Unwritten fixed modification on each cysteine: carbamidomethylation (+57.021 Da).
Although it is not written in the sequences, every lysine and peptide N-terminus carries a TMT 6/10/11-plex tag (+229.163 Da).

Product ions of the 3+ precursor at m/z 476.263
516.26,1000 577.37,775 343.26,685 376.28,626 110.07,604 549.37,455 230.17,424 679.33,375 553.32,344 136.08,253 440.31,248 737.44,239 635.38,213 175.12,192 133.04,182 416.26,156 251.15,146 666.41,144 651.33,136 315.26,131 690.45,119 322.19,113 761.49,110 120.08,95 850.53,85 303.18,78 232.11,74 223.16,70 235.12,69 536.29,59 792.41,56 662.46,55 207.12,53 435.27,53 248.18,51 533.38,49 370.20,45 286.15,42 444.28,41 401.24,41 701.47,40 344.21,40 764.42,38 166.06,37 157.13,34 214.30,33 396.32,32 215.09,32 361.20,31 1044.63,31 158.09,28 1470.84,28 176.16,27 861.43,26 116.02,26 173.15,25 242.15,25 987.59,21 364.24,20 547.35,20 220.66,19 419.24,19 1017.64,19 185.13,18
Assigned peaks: 376.28 (y1 +K) | 635.38 (y3 +CV) | 344.21 (b1 +N) | 401.24 (b2 +G) | 516.26 (b3 +D) | 679.33 (b4 +Y) | 792.41 (b5 +L) | 651.33 (a4) | 764.42 (a5) | 133.04 (imm(C(cam))) | 136.08 (imm(Y)) | 230.17 (intact tag)
Sequence: NGDYLCVK (confidence 0.98)
Modifications: only the fixed ones; Chemical formula: C57[13C]8H105N13[15N]2O18S; Calculated monoisotopic mass: 1425.7692 Da; Explained intensity: 36%; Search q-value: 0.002; Protein's organism: Homo sapiens; Measured neutral mass: 1425.767 Da

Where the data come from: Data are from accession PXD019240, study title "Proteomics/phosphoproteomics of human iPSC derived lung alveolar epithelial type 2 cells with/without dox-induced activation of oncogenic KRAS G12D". The biological source of the sample is Homo sapiens. Sample conditions: strain: iPSC line with NKX2-1 GFP and SFTPC tdTomato reporters; material: iPSC-derived alveolar epithelial type 2 cells; genotype: doxycycline-inducible KRAS G12D in AAVS1; extract: whole proteome; tmt mix: doxycycline vs vehicle. The protease used was trypsin. MS used: Q Exactive HF-X. Fragments with a clear isotope pattern were recalculated as singly charged ions.